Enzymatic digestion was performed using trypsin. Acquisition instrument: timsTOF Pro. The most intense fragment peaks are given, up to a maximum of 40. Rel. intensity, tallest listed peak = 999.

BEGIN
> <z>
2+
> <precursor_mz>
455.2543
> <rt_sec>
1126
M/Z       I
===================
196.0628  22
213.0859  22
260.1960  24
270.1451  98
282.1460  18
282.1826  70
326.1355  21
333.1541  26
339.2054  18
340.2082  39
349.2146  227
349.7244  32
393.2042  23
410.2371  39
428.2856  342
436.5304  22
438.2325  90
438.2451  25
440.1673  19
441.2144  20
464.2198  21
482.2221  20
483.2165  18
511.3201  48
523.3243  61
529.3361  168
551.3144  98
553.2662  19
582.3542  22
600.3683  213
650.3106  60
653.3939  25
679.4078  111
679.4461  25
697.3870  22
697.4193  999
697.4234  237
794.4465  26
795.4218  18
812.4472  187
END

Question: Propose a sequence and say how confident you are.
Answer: {"PDPATPALK": "almost certain"}

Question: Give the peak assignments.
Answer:
* 260.1960 = y2
* 428.2856 = y4
* 529.3361 = y5
* 600.3683 = y6
* 697.4234 = y7
* 349.2146 = y7 2+
* 812.4472 = y8
* 213.0859 = b2
* 482.2221 = b5
* 650.3106 = b7
* 511.3201 = y5-H2O
* 582.3542 = y6-H2O
* 679.4078 = y7-H2O
* 340.2082 = y7-H2O 2+
* 795.4218 = y8-NH3
* 282.1460 = a3
* 270.1451 = internal PAT
* 282.1826 = internal PAL
* 438.2325 = internal PATPA
* 551.3144 = internal PATPAL

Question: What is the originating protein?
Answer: TonB-dependent receptor (CCNA_01859, A0A0H3C8C8), residues 562 to 570.

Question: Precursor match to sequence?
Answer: Error -2.9 ppm vs. calculated m/z 455.2556.

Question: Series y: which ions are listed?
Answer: y2, y4, y5, y6, y7 and y8.